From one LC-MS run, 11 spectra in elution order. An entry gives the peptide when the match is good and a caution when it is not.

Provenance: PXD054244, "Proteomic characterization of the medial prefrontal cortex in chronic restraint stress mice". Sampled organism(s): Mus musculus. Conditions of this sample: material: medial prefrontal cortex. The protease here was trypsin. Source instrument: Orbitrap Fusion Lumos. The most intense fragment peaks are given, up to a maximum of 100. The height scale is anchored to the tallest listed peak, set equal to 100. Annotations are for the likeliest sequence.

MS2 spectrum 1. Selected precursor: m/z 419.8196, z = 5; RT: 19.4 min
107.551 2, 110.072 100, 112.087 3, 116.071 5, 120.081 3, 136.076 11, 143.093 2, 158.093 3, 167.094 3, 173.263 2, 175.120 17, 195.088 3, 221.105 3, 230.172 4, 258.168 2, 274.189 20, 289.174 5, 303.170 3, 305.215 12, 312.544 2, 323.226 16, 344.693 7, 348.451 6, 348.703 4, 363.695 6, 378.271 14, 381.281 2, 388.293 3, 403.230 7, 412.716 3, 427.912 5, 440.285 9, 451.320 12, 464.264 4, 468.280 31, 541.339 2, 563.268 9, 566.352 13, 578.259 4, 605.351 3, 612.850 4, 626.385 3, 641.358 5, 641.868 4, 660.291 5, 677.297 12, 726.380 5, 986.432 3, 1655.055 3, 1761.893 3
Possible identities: no confident match

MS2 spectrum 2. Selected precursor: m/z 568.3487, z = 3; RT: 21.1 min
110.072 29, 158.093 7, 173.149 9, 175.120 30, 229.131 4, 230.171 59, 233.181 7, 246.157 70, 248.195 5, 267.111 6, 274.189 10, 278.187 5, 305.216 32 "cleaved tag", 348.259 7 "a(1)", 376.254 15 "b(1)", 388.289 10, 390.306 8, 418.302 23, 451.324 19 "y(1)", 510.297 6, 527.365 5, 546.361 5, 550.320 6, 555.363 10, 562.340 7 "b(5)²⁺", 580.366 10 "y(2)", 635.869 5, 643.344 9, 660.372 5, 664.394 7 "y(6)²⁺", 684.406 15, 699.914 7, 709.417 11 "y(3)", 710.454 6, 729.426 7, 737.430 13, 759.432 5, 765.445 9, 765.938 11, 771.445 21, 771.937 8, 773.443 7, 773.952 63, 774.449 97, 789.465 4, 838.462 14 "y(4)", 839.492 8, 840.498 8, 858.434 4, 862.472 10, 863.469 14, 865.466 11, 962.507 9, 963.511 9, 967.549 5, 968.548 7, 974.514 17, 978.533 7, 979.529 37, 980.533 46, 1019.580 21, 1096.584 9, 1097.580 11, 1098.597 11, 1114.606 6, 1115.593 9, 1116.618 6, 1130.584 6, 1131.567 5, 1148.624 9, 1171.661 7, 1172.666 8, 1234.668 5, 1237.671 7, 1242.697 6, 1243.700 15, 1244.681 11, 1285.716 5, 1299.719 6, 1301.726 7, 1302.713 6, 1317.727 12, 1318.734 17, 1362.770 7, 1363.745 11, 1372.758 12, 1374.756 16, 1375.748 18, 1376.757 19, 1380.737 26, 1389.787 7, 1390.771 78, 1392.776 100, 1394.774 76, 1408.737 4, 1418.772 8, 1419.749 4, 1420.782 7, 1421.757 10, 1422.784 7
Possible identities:
#1 (tmtpro)-AGK(tmtpro)EEEK(tmtpro), probability 0.85
#2 something unlisted, probability 0.15
Modified residues: a TMTpro tag on the N-terminus, a TMTpro tag on K3 and a TMTpro tag on K7
Calculated monoisotopic mass: 1702.0083 Da
Backbone bonds with an ion: 5 of 6
Taxon: Mus musculus

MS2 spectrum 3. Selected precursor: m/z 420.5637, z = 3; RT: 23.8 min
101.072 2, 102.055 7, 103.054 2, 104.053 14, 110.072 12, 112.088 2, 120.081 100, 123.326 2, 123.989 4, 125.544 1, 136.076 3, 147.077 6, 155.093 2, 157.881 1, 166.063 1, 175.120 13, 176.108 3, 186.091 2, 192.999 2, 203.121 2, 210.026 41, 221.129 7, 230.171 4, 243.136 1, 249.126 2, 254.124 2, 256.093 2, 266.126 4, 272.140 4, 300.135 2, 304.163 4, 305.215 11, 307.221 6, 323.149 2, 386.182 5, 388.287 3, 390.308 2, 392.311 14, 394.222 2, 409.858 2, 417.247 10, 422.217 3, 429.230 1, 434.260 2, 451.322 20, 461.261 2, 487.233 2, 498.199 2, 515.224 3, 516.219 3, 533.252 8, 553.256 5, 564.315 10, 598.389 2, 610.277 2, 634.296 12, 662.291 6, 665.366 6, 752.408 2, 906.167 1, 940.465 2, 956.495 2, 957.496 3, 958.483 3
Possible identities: not identified

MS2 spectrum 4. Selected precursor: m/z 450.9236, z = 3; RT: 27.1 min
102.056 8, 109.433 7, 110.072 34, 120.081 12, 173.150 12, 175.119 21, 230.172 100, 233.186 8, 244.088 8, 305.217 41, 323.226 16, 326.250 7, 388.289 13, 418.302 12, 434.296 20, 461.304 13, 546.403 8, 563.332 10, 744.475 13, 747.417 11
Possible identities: unassigned

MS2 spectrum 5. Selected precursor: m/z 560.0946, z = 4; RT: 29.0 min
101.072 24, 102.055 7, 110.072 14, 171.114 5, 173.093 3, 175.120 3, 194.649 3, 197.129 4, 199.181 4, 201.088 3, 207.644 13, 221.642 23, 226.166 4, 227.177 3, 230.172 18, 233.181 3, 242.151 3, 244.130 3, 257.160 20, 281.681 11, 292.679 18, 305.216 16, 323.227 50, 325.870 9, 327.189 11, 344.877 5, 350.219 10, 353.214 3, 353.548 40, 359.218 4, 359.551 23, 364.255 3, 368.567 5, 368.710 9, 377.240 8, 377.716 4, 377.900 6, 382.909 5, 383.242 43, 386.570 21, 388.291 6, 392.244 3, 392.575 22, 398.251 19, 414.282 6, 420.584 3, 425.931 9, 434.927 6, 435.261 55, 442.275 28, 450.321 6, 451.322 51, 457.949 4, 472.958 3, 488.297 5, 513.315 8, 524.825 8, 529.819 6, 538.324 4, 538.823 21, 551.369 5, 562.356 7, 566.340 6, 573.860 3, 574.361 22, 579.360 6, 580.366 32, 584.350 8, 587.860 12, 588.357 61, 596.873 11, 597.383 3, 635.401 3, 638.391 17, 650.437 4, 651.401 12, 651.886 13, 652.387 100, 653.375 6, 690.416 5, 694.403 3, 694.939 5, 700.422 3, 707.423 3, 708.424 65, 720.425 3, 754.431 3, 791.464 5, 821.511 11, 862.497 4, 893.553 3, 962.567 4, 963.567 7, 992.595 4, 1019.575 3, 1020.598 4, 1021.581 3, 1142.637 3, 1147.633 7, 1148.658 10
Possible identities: no confident match

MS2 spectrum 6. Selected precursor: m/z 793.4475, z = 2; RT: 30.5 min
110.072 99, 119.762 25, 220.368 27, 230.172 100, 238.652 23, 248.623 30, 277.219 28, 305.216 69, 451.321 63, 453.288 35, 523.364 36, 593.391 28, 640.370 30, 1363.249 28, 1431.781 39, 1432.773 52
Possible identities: no peptide assigned

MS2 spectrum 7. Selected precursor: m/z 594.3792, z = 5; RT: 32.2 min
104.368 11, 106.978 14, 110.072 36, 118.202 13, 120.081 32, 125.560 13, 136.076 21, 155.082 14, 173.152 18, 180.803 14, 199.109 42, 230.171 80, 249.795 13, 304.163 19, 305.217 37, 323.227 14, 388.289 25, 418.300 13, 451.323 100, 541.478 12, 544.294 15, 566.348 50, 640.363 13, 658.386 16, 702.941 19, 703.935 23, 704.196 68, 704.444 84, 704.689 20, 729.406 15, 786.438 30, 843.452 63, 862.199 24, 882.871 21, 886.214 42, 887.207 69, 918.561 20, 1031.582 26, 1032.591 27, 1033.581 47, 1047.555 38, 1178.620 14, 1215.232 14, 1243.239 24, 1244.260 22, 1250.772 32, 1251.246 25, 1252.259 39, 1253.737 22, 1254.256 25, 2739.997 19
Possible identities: unassigned

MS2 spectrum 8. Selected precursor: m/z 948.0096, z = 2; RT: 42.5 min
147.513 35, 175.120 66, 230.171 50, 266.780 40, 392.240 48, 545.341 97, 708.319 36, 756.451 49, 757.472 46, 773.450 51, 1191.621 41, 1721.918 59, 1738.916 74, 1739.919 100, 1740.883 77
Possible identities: no confident match

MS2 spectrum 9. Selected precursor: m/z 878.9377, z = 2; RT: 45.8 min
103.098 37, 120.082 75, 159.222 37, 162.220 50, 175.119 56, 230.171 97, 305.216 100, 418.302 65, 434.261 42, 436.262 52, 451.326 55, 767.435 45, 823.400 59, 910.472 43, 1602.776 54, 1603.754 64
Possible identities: unidentified

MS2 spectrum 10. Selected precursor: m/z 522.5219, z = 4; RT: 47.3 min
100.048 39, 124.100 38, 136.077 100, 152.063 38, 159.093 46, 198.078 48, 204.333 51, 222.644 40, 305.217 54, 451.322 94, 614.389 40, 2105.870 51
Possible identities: no reliable match

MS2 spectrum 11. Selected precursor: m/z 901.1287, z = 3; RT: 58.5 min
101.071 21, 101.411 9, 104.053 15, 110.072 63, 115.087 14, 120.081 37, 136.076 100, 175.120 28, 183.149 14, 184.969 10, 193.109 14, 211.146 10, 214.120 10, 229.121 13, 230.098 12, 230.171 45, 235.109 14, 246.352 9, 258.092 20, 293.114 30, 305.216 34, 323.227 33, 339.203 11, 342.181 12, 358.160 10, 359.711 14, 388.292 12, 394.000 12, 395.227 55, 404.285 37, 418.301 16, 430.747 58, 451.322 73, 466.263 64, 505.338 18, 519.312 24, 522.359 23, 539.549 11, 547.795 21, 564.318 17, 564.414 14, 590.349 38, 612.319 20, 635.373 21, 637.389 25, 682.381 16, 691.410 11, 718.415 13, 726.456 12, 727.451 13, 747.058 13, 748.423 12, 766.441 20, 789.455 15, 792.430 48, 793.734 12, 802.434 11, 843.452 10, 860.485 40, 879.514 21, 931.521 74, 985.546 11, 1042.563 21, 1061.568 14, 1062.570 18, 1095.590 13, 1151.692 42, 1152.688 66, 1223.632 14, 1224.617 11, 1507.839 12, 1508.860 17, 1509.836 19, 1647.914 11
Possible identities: no peptide assigned